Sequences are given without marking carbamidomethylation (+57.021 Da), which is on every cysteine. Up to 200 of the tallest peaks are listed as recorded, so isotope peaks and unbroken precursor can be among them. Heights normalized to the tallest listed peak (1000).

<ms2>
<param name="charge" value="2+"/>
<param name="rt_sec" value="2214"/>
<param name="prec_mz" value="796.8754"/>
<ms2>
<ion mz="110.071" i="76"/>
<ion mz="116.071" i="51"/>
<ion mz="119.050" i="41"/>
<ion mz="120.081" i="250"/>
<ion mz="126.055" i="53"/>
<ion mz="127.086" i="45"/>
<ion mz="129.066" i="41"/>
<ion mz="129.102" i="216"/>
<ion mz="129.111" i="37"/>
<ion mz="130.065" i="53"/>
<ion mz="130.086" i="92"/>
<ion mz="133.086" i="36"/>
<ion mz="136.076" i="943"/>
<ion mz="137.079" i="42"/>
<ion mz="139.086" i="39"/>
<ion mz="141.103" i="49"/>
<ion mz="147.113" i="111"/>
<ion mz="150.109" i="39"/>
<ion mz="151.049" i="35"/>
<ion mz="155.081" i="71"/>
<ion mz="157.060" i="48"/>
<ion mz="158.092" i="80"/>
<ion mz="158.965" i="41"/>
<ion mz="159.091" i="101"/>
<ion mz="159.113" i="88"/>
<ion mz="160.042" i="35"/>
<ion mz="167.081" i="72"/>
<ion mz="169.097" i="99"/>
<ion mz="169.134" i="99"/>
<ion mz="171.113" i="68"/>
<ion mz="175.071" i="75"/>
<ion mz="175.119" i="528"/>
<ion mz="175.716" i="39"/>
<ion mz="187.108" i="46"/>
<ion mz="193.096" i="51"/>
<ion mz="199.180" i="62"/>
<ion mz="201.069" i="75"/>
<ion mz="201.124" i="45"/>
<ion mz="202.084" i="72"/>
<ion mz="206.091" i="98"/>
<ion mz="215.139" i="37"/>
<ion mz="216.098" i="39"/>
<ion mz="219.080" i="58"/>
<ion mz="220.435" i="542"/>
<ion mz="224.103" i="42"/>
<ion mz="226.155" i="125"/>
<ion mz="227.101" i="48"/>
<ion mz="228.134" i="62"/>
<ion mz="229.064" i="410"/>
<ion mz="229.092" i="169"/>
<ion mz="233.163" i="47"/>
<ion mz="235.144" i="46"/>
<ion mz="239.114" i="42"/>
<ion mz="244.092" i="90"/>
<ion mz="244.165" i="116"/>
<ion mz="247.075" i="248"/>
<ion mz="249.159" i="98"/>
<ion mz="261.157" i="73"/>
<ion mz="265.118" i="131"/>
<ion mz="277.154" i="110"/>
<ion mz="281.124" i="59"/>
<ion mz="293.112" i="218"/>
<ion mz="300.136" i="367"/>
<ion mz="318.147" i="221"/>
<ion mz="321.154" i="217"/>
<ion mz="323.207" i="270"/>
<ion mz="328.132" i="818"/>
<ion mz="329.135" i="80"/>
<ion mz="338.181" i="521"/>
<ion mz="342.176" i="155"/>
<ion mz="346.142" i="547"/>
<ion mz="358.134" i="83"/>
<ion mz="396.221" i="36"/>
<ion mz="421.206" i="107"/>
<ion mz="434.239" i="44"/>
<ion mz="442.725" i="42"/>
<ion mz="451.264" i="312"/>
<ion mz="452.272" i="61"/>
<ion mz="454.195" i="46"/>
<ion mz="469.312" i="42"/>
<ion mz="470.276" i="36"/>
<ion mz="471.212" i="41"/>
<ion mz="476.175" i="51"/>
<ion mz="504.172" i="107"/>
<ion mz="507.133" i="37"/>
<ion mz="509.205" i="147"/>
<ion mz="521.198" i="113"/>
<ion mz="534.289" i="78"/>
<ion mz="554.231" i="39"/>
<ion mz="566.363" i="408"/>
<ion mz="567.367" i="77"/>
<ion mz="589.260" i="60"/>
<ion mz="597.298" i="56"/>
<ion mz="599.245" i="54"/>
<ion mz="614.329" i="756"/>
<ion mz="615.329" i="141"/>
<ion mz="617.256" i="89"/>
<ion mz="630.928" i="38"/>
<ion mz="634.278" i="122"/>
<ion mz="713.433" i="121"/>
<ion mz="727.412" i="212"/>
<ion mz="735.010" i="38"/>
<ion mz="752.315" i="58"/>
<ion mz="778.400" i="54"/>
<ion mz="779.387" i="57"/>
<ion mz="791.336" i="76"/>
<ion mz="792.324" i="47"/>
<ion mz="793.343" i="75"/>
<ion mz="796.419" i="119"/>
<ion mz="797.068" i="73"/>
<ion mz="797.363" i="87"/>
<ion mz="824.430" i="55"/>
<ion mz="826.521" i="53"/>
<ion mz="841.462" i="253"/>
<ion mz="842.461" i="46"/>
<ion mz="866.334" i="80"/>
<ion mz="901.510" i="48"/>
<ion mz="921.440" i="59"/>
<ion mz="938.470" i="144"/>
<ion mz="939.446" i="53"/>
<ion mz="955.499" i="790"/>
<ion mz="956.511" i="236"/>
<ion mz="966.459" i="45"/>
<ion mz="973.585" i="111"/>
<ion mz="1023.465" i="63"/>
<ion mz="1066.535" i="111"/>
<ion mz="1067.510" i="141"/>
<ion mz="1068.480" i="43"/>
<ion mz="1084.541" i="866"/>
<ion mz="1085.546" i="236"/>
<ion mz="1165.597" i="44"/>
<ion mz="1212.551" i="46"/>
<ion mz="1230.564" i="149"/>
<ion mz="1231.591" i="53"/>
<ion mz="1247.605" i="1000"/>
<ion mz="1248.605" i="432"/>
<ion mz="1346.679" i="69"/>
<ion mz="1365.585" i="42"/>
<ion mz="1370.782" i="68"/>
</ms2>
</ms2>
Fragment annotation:
175.119 → y1
338.181 → y2
451.264 → y3
614.329 → y4
727.412 → y5
841.462 → y6
955.499 → y7
1084.541 → y8
1247.605 → y9
1346.679 → y10
160.042 → b1
247.075 → b2
346.142 → b3
509.205 → b4
866.334 → b7
158.092 → y1-NH3
321.154 → y2-NH3
434.239 → y3-NH3
597.298 → y4-NH3
824.430 → y6-NH3
938.470 → y7-NH3
1066.535 → y8-H2O
1067.510 → y8-NH3
229.064 → b2-H2O
328.132 → b3-H2O
219.080 → a2
318.147 → a3
159.113 → internal SV-CO
169.097 → internal SV-H2O
187.108 → internal SV
216.098 → internal EN-CO
228.134 → internal NI
229.092 → internal NN
244.092 → internal EN
249.159 → internal IY-CO
265.118 → internal YE-CO
277.154 → internal IY
293.112 → internal YE
342.176 → internal NNI
358.134 → internal ENN
521.198 → internal YENN
136.076 → imm Y
137.079 → imm Y isotope
329.135 → b3-H2O isotope
452.272 → y3 isotope
615.329 → y4 isotope
842.461 → y6 isotope
956.511 → y7 isotope
1085.546 → y8 isotope
1248.605 → y9 isotope
Suggested sequence: (+27.99)-MSVYENNIYIYR
Confidence: 80%
Lower-ranked matches: MS(+27.99)VYENNIYIYR (confidence 10%)
The doubt is over which residue is modified.
From protein: Serine/threonine protein kinase VPS15, putative (PF3D7_0823000, Q8IB64); Taxon: Plasmodium falciparum

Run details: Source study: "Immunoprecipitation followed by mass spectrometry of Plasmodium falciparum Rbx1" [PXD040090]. The sample analysed here came from Plasmodium falciparum 3D7. The sample: treatment: Myc-Trap immunoprecipitation; extract: anti-Myc immunoprecipitate eluate. Cleavage enzyme: trypsin. Which instrument and fragmentation? Q Exactive HF and HCD.